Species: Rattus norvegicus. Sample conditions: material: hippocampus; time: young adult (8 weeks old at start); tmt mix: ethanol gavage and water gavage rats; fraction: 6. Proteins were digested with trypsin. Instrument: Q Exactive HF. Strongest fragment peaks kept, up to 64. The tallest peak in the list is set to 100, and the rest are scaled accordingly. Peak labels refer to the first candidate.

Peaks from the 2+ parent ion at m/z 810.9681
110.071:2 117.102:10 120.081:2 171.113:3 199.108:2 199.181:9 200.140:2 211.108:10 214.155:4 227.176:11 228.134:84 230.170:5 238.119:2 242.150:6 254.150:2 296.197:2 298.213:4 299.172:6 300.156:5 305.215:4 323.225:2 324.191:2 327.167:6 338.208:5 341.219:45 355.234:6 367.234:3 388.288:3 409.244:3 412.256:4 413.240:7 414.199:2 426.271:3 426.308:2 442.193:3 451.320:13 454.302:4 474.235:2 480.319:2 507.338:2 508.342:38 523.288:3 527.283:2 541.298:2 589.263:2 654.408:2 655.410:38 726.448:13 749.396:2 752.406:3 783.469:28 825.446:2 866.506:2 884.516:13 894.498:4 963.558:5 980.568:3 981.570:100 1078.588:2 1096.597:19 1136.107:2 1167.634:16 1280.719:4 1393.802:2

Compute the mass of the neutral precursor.
The neutral mass is 1619.922 Da, from (m/z − 1.00728) × 2.

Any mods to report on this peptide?
Yes - a TMTpro tag on K13.

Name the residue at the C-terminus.
That is lysine (K).

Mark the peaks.
451.320 is y1 | 508.342 is y2 | 655.410 is y3 | 726.448 is y4 | 783.469 is y5 | 884.516 is y6 | 981.570 is y7 | 1096.597 is y8 | 1167.634 is y9 | 1280.719 is y10 | 1393.802 is y11 | 228.134 is b2 | 341.219 is b3 | 454.302 is b4 | 866.506 is y6-H2O | 963.558 is y7-H2O | 1078.588 is y8-H2O | 211.108 is b2-NH3 | 324.191 is b3-NH3 | 200.140 is a2 | 426.308 is a4 | 171.113 is int. PT-CO | 199.108 is int. PT | 199.181 is int. LL-CO | 214.155 is int. QL-CO | 227.176 is int. LL | 242.150 is int. QL | 298.213 is int. LLA | 300.156 is int. LAD | 327.167 is int. PTGA | 355.234 is int. QLL | 413.240 is int. LLAD | 426.271 is int. QLLA | 474.235 is int. PTGAF | 120.081 is imm(F) | 305.215 is cleaved tag

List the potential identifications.
VQLLADPTGAFGK[TMTpro]
ID confidence: confident

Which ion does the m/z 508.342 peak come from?
The annotation at m/z 508.342 is y2, which stands for the last 2 residues (GK), charge 1+.

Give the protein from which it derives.
Peroxiredoxin-5, mitochondrial (Prdx5, Q9R063), residues 146 to 158.

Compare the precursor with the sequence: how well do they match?
The theoretical value, m/z 810.9677, yields a relative error of +0.6 ppm.

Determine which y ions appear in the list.
y1, y2, y3, y4, y5, y6, y7, y8, y9, y10 and y11.